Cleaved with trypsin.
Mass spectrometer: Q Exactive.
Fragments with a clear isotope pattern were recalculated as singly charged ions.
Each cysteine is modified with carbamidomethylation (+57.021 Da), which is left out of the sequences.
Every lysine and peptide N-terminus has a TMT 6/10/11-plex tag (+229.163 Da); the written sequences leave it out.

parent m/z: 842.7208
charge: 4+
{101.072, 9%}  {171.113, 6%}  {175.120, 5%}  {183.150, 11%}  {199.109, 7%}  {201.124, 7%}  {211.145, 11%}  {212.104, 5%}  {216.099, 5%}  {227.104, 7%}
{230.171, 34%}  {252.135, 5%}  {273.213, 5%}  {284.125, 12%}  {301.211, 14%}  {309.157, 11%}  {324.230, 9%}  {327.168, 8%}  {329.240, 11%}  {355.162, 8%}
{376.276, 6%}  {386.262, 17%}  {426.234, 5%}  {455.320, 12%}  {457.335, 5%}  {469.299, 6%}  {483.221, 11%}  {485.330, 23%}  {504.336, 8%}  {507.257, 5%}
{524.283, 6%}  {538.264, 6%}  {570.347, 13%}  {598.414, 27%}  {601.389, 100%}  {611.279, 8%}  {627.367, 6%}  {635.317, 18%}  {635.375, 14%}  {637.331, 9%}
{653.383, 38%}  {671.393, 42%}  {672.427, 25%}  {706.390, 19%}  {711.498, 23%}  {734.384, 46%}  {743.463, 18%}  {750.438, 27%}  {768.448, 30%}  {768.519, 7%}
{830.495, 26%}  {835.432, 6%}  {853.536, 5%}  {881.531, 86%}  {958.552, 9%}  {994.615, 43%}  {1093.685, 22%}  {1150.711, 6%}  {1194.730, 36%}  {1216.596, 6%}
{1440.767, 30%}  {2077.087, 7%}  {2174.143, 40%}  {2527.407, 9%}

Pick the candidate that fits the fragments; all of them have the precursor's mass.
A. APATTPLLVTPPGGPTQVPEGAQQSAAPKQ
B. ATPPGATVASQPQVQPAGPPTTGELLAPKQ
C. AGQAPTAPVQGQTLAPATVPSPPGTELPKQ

A, peptide APATTPLLVTPPGGPTQVPEGAQQSAAPKQ.

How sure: confident, 99%
Interpreted peaks:
y2 +KQ: 504.34
y3 +P: 601.39
y4 +A: 672.43
y5 +A: 743.46
y6 +S: 830.50
y7 +Q: 958.55
y12: 1440.77
y19: 2077.09
y20 +P: 2174.14
b1 +A: 301.21
b3 +PA: 469.30
b4 +T: 570.35
b5 +T: 671.39
b6 +P: 768.45
b7 +L: 881.53
b8 +L: 994.62
b9 +V: 1093.69
b10 +T: 1194.73
b5-H2O: 653.38
b6-H2O: 750.44
a1: 273.21
a7: 853.54
internal-TP-CO: 171.11
internal-PL-CO: 183.15
internal-TP: 199.11
internal-VT: 201.12
internal-PL: 211.15
internal-PGG: 212.10
internal-QS: 216.10
internal-PE: 227.10
internal-PPG: 252.14
internal-PEG: 284.13
internal-PPGG: 309.16
internal-PLL: 324.23
internal-PTQ: 327.17
internal-PEGA: 355.16
internal-PTQV: 426.23
internal-PK: 455.32
internal-PEGAQ: 483.22
internal-PPGGPT: 507.26
internal-PGGPTQ: 538.26
internal-PEGAQQ: 611.28
Imm-Q: 101.07
whole tag: 230.17